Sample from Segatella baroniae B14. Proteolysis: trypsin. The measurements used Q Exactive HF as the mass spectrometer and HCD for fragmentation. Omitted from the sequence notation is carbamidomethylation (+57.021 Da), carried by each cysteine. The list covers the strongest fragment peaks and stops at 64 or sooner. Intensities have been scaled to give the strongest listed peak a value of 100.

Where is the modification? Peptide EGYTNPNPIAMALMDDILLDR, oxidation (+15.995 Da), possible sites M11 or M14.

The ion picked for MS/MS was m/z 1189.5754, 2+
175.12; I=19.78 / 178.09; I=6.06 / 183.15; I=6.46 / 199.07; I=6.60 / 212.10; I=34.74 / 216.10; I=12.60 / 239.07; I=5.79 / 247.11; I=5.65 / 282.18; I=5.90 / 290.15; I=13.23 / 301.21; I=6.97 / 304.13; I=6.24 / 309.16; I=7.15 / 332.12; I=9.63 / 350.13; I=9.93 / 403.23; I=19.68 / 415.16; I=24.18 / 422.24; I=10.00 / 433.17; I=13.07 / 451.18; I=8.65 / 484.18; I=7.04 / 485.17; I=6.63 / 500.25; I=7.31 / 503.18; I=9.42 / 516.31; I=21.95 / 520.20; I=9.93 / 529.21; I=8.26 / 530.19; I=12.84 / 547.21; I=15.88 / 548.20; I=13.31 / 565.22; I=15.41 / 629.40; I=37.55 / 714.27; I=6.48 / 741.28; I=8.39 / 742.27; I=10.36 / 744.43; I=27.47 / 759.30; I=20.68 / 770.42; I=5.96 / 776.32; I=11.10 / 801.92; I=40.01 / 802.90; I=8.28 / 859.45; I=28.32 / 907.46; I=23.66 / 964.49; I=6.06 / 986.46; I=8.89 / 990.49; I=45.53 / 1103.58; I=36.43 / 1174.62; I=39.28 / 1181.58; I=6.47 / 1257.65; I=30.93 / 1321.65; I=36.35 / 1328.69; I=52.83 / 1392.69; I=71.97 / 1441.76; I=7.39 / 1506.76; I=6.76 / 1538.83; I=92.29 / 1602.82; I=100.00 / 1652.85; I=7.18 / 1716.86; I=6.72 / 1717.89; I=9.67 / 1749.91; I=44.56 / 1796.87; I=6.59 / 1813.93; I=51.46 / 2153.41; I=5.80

The modified site is M11, giving EGYTNPNPIAM[Oxidation]ALMDDILLDR. The ions y8 at 990.49, y9 at 1103.58 and y10 at 1174.62 fit M11 and not M14.

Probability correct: 0.99
Identified fragments: 175.12 y1; 290.15 y2; 403.23 y3; 516.31 y4; 629.40 y5; 744.43 y6; 859.45 y7; 990.49 y8; 1103.58 y9; 1174.62 y10; 1321.65 y11; 1392.69 y12; 1602.82 y14; 801.92 y14 2+; 1716.86 y15; 1813.93 y16; 907.46 y16 2+; 964.49 y17 2+; 350.13 b3; 451.18 b4; 565.22 b5; 776.32 b7; 986.46 b9; 1257.65 y11-CH4SO; 1328.69 y12-CH4SO; 1441.76 y13-CH4SO; 1538.83 y14-CH4SO; 1749.91 y16-CH4SO; 1796.87 y16-NH3; 332.12 b3-H2O; 433.17 b4-H2O; 547.21 b5-H2O; 548.20 b5-NH3; 759.30 b7-NH3; 212.10 int. NP; 216.10 int. TN; 282.18 int. PIA; 309.16 int. PNP; 422.24 int. PNPI; 500.25 int. PIAM[Oxidation]A